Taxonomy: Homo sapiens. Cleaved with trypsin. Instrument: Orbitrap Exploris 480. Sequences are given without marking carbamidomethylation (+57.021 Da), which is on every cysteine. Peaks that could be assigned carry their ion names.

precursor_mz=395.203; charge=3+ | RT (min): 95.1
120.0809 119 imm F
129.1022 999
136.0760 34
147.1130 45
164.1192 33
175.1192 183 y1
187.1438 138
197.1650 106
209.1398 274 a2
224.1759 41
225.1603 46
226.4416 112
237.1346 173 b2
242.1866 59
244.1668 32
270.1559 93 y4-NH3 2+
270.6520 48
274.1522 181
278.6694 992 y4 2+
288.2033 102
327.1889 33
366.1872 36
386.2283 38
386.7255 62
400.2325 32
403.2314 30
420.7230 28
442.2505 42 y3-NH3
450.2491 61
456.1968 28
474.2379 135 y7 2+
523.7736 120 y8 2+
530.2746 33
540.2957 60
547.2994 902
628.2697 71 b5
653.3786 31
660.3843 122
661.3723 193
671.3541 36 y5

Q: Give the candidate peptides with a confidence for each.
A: HVFEDPQRR [confident]

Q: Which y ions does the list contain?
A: y1, y4, y5, y7 and y8.

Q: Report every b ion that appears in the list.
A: b2 and b5.

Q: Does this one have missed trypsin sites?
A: 1 skipped, after R8.